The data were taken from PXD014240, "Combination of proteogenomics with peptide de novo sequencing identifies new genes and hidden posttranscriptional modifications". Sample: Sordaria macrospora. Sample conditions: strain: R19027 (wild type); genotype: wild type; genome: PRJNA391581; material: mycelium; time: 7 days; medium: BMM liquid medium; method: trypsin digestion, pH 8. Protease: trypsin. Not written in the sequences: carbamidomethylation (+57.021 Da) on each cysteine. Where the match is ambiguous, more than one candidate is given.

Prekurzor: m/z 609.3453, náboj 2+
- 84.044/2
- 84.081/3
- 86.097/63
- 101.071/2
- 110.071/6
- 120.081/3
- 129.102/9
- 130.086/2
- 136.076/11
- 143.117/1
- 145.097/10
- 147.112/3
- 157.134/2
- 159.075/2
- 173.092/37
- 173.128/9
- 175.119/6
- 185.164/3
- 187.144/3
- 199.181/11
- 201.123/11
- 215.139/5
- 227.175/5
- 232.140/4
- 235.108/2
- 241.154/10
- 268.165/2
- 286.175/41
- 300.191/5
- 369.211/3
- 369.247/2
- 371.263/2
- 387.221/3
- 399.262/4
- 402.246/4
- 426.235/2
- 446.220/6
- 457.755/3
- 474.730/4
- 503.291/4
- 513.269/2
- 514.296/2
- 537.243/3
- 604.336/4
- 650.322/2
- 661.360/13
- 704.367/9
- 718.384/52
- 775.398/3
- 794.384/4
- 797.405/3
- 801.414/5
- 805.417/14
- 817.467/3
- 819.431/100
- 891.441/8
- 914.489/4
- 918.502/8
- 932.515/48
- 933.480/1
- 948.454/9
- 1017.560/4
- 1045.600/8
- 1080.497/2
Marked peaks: y1 175.119; y2 232.140; y4 402.246; y5 503.291; y6 604.336; y7 661.360; y8 718.384; y9 819.431; y10 932.515; y11 1045.600; b2 173.092; b3 286.175; b4 399.262; y9-H2O 801.414; y10-H2O++ 457.755; y11-H2O++ 514.296; b3-H2O 268.165; a2 145.097; a4 371.263; internal TG 159.075; internal IT-CO 187.144; internal II-CO 199.181; internal IT 215.139; internal II 227.175; L/I immonium 86.097
Likeliest peptide: TAIITGGTTGIGR - firm
Modifications: none
Elemental formula: C51H92N16O18
Mass error: -1.2 ppm
Source protein: Ketoreductase domain-containing protein (SMACR_05850, A0A8S8ZFX9)
Species: Sordaria macrospora
Precursor neutral mass: 1216.676 Da
Order not shown by the fragments: T1-A2, G10-I11